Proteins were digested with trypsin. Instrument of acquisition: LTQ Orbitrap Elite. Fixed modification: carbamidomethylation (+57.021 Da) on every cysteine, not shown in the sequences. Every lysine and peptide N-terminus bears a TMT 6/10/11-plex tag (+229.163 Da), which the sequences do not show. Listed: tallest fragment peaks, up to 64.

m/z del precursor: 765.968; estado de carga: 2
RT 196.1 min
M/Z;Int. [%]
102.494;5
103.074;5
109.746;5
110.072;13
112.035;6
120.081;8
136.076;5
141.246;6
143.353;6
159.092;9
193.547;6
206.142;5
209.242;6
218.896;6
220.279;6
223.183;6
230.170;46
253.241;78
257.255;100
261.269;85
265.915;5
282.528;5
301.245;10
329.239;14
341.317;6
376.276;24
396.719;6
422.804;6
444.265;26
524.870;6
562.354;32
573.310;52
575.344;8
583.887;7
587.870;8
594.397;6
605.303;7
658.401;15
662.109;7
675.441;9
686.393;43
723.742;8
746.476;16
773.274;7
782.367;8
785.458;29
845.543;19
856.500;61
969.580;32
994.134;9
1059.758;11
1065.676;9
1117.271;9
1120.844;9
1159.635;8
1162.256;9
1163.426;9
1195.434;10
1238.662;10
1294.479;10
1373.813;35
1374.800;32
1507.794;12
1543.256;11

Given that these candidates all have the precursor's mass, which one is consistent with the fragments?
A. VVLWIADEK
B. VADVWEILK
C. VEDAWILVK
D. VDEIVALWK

Candidate D, VDEIVALWK. Compare the matched b and y ions: 2 for A, 2 for B, 3 for C and 12 for D.

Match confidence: 99%
Ions assigned:
856.500 → b6+
573.310 → b3+
230.170 → whole tag
686.393 → b4+
562.354 → y2+
969.580 → b7+
785.458 → b5+
444.265 → b2+
376.276 → y1+
845.543 → y5+
746.476 → y4+
658.401 → a4+
329.239 → b1+
301.245 → a1+
675.441 → y3+
159.092 → W immonium